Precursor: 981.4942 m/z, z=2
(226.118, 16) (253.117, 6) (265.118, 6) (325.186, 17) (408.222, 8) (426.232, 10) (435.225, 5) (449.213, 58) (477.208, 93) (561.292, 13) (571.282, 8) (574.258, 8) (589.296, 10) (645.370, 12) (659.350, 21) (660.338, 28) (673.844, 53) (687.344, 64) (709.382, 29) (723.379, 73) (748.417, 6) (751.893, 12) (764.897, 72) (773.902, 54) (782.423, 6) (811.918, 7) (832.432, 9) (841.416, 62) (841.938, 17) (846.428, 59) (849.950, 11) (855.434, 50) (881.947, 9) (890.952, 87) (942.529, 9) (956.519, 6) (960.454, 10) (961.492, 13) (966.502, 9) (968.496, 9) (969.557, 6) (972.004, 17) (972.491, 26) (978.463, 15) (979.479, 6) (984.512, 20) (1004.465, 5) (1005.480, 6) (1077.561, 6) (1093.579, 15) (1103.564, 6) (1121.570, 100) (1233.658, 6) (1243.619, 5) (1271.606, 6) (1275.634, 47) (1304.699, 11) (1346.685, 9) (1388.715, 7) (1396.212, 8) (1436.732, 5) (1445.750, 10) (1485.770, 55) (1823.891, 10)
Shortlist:
1) [Gln->pyro-Glu]-QLDHPLPTVHPQVTYAY - 99%
Mods: cyclisation to pyroglutamate on the N-terminus
Theoretical neutral mass: 1960.9683 Da
Matched intensity: 80%
Protein: Serine/threonine-protein kinase mTOR (MTOR, P42345)
Location: 1684-1700
Species: Homo sapiens
Neutral mass: 1960.974 Da
Order not shown by the fragments: Q1-D3, P7-V9, P11-Q12
Assigned peaks:
b10 1121.570
b4 477.208
b16^2+ 890.952
b13^2+ 723.379
b14-18^2+ 764.897
b6 687.344
b15-18^2+ 846.428
a4 449.213
y13 1485.770
b14^2+ 773.902
b12^2+ 673.844
b15^2+ 855.434
y11 1275.634
internal PQVTYA 660.338
p-18^2+ 972.491
a6 659.350
b9 984.512
internal PQV 325.186
internal PQ 226.118
a10 1093.579
y8 978.463
b10^2+ 561.292
internal PLPTVH 645.370
internal PQVTY 589.296
y8-18 960.454
internal PQVT 426.232
b13 1445.750
b16-18^2+ 881.947
b9-18 966.502
b12 1346.685
b5 574.258
y12 1388.715
y14^2+ 811.918
b10-18 1103.564
y2 253.117
internal TY 265.118
a9 956.519
internal VTYA 435.225

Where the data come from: This one is from Homo sapiens. Sample conditions: strain: BT-474; material: cultured breast cancer cells; extract: full proteome, hydrophilic strong anion exchange fractionation; fraction: 16. For these spectra the fragmentation method was HCD.